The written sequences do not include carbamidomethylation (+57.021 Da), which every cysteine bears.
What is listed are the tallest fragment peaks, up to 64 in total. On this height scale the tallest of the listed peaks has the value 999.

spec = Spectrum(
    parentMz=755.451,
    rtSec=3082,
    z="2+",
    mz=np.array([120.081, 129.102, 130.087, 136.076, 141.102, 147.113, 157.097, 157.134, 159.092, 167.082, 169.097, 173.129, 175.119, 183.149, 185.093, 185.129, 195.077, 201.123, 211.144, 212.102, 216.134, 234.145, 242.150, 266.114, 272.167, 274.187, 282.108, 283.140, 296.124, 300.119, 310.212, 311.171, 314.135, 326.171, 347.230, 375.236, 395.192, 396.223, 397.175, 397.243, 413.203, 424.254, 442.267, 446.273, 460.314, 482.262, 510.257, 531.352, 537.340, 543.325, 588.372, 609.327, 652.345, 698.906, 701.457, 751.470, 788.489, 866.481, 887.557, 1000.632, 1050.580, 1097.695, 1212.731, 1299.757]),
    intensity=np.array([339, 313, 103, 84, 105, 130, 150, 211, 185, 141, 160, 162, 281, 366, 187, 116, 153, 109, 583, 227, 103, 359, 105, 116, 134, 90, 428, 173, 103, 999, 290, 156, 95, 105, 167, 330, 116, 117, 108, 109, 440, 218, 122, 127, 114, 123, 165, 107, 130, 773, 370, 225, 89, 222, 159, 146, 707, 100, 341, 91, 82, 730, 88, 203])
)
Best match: IPSDPLVSIGALISK [high, 99%]
Modified residues: none | Share of listed intensity explained: 68% | Organism: Homo sapiens | Precursor neutral mass: 1508.887 Da | Residues the ladder does not order: none
Peaks accounted for: 147.113: y1 | 234.145: y2 | 347.230: y3 | 460.314: y4 | 531.352: y5 | 588.372: y6 | 701.457: y7 | 788.489: y8 | 887.557: y9 | 1000.632: y10 | 1097.695: y11 | 1212.731: y12 | 1299.757: y13 | 698.906: y14^2+ | 211.144: b2 | 413.203: b4 | 510.257: b5 | 1050.580: b11 | 129.102: y1-H2O | 130.087: y1-NH3 | 216.134: y2-H2O | 395.192: b4-H2O | 183.149: a2 | 482.262: a5 | 157.097: internal PS-CO | 157.134: internal AL-CO | 167.082: internal PS-H2O | 173.129: internal SI-CO | 185.093: internal PS | 185.129: internal AL | 201.123: internal SI | 242.150: internal IGA | 282.108: internal PSD-H2O | 300.119: internal PSD | 310.212: internal PLV | 326.171: internal DPL | 397.175: internal PSDP | 397.243: internal PLVS | 609.327: internal PSDPLV

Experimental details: Species sampled: Homo sapiens. Fragmentation | HCD.